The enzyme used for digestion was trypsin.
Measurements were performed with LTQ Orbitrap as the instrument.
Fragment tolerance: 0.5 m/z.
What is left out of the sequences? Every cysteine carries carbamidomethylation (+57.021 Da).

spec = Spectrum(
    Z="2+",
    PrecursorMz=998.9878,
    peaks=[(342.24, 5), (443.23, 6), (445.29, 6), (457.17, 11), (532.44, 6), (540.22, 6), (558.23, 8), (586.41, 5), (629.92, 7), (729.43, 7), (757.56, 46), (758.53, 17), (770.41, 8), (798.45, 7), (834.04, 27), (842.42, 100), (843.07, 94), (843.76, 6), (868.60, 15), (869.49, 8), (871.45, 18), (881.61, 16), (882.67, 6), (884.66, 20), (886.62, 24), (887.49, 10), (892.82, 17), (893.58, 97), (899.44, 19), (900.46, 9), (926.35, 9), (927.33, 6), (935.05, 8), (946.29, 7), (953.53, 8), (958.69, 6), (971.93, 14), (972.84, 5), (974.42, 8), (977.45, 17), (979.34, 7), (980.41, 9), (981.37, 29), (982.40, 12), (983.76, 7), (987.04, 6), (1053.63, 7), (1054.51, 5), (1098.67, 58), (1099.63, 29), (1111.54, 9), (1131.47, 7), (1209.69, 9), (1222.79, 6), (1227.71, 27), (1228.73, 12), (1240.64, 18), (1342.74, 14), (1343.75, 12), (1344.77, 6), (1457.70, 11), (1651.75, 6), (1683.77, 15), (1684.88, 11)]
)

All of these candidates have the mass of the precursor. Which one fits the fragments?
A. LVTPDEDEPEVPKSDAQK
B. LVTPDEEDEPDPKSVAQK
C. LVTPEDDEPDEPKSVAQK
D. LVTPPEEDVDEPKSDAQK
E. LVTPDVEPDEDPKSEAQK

C

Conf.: 99%
Fragment ions:
m/z 445.29: y4
m/z 532.44: y5
m/z 757.56: y7
m/z 886.62: y8
m/z 1098.67: y10
m/z 1227.71: y11
m/z 1342.74: y12
m/z 1457.70: y13
m/z 729.43: y13++
m/z 1683.77: y15
m/z 842.42: y15++
m/z 770.41: b7
m/z 899.44: b8
m/z 1111.54: b10
m/z 1240.64: b11
m/z 1651.75: b15
m/z 868.60: y8-H2O
m/z 1209.69: y11-H2O
m/z 881.61: b8-H2O
m/z 871.45: a8
m/z 758.53: y7 13C
m/z 882.67: b8-H2O 13C
m/z 887.49: y8 13C
m/z 900.46: b8 13C
m/z 1099.63: y10 13C
m/z 1228.73: y11 13C
m/z 1343.75: y12 13C
m/z 1684.88: y15 13C